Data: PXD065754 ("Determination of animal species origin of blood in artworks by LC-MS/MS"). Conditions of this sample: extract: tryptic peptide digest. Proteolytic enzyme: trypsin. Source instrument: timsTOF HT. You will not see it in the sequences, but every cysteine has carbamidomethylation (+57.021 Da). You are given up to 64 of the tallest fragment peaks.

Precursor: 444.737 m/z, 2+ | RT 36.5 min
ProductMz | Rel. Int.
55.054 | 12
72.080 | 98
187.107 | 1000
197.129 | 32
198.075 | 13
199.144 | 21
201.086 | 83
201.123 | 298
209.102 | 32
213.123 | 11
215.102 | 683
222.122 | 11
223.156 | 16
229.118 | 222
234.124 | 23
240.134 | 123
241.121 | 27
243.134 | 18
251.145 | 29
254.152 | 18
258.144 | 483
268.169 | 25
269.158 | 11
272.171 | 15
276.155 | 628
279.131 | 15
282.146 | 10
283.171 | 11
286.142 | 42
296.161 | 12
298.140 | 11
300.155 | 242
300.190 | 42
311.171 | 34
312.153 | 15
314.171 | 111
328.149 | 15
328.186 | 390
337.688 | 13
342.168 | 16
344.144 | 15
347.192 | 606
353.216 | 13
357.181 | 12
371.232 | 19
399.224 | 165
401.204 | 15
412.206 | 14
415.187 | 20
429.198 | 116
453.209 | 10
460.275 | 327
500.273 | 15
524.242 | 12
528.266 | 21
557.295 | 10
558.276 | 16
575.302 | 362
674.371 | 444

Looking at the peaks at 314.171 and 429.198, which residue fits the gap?
That is a gap of 115.027, so it matches aspartate (D) (residue mass 115.027).

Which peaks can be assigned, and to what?
y2 (276.155), y3 (347.192), y4 (460.275), y5 (575.302), y6 (674.371), y6++ (337.688), b2 (215.102), b3 (314.171), b4 (429.198), y2-H2O (258.144), y5-H2O (557.295), y5-NH3 (558.276), b3-H2O (296.161), a2 (187.107), a4 (401.204), internal VV (199.144), internal AQ[+0.9840] (201.086), internal DL-CO (201.123), internal DL (229.118), internal DLA (300.155), internal VDL (328.186), internal VDLA (399.224), immonium V (72.080)

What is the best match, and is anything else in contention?
DVVDLAQ[+0.9840]K 98%

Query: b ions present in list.
b2, b3 and b4.